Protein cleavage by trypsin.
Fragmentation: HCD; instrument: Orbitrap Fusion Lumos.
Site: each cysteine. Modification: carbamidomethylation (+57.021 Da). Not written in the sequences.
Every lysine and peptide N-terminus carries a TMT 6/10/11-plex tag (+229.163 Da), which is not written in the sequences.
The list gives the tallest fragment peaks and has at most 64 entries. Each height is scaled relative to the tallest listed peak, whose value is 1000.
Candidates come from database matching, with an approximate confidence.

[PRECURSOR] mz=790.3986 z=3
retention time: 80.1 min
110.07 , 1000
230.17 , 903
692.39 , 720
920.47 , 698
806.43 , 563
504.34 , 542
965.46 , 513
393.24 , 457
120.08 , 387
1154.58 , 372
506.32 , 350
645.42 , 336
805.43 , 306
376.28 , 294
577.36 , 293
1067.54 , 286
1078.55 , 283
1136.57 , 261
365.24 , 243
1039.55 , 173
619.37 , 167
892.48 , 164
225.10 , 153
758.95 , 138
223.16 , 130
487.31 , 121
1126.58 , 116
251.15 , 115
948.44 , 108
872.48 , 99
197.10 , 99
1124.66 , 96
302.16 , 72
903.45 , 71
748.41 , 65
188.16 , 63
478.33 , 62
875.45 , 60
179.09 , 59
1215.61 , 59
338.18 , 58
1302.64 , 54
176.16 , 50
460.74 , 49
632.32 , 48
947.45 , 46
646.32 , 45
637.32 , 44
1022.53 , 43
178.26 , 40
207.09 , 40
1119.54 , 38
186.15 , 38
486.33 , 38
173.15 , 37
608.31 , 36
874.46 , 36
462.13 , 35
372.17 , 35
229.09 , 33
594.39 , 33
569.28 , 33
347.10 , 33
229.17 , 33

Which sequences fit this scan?
YLADNNFSHLCGEDQK
P(correct): 0.99

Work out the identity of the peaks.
[(110.07, "imm H"), (120.08, "imm F"), (197.10, "int(SH-CO)"), (207.09, "int(SH-H2O)"), (223.16, "int(HL-CO)"), (225.10, "int(SH)"), (229.09, "int(NN)"), (230.17, "tag ion"), (251.15, "int(HL)"), (338.18, "int(SHL)"), (347.10, "int(CGE)"), (365.24, "a1"), (372.17, "int(FSH)"), (376.28, "y1"), (393.24, "b1"), (462.13, "int(CGED)"), (478.33, "a2"), (486.33, "y2-H2O"), (487.31, "y2-NH3"), (504.34, "y2"), (506.32, "b2"), (577.36, "b3"), (608.31, "y8(2+)"), (619.37, "y3"), (637.32, "b9-H2O(2+)"), (646.32, "b9(2+)"), (692.39, "b4"), (748.41, "y4"), (805.43, "y5"), (806.43, "b5"), (892.48, "a6"), (903.45, "b6-NH3"), (920.47, "b6"), (947.45, "y6-H2O"), (948.44, "y6-NH3"), (965.46, "y6"), (1039.55, "a7"), (1067.54, "b7"), (1078.55, "y7"), (1126.58, "a8"), (1136.57, "b8-H2O"), (1154.58, "b8"), (1215.61, "y8"), (1302.64, "y9")]

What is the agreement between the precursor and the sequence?
Since the calculated m/z is 790.3914, the error works out to +9.1 ppm.

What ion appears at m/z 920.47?
What appears at m/z 920.47 is b6, namely the first 6 residues (YLADNN), charge 1+.

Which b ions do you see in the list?
b1, b2, b3, b4, b5, b6, b7, b8 and b9.

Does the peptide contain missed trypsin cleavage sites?
No site was missed.